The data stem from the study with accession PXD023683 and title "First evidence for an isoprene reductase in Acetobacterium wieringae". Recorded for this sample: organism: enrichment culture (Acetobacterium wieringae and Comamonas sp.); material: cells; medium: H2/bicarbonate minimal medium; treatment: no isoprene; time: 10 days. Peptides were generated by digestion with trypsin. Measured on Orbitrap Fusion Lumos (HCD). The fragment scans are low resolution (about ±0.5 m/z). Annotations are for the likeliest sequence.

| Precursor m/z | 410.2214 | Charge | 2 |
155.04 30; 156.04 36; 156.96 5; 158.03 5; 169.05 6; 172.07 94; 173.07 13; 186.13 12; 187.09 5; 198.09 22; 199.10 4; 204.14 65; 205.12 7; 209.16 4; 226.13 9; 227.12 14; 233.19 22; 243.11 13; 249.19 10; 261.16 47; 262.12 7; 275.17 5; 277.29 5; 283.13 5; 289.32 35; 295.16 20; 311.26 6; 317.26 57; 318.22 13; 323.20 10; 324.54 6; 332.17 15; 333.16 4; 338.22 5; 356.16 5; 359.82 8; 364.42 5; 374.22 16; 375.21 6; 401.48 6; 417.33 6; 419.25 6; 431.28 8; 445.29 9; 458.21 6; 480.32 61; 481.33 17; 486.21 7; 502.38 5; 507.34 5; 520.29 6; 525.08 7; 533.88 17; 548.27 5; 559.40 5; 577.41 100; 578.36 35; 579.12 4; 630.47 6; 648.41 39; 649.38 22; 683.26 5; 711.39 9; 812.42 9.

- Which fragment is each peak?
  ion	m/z
y2 +GK	204.14
y3 +I	317.26
y4 +Y	480.32
y5 +P	577.41
y5++	289.32
y6 +A	648.41
b2 +GN	172.07
b3 +A	243.11
y2-H2O	186.13
y5-H2O	559.40
b2-NH3	155.04
b3-NH3	226.13
b4-NH3	323.20
b5-NH3	486.21
y4 M+1	481.33
y5 M+1	578.36
y6 M+1	649.38

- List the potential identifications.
  GNAPYIGK, probability 0.99

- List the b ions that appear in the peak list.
  b2 and b3.

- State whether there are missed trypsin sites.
  No missed cleavages.